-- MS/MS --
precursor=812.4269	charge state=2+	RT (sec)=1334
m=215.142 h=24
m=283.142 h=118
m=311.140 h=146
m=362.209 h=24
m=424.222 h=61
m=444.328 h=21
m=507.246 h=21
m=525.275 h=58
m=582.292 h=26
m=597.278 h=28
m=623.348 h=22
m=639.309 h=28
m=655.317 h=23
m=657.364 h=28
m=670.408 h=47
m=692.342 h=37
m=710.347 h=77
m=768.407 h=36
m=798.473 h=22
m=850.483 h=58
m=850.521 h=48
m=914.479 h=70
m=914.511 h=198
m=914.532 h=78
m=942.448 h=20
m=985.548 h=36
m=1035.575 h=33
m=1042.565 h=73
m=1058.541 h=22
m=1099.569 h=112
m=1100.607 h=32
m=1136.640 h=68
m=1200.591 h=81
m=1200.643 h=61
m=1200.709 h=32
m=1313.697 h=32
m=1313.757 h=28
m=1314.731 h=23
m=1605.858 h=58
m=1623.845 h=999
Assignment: YFITGGAPM(+15.99)PEALIK [almost certain, 99%]
Elemental formula: C76H118N16O21S
Calculated monoisotopic mass: 1622.8378 Da
Mass error: +0.9 ppm
Matched intensity: 77%
Peak assignments: [(283.142, "a2"), (311.140, "b2"), (362.209, "internal FIT"), (424.222, "b3"), (444.328, "y4"), (507.246, "b4-H2O"), (525.275, "b4"), (582.292, "b5"), (639.309, "b6"), (655.317, "internal PM(+15.99)PEAL"), (657.364, "y13++"), (670.408, "y6"), (692.342, "b7-H2O"), (710.347, "b7"), (914.511, "y8"), (985.548, "y9"), (1035.575, "y11-CH4SO"), (1042.565, "y10"), (1099.569, "y11"), (1136.640, "y12-CH4SO"), (1200.643, "y12"), (1313.697, "y13"), (1623.845, "p")]

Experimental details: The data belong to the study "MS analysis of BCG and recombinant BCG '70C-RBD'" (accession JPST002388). Proteolysis: trypsin. Instrument for these spectra: TripleTOF 5600.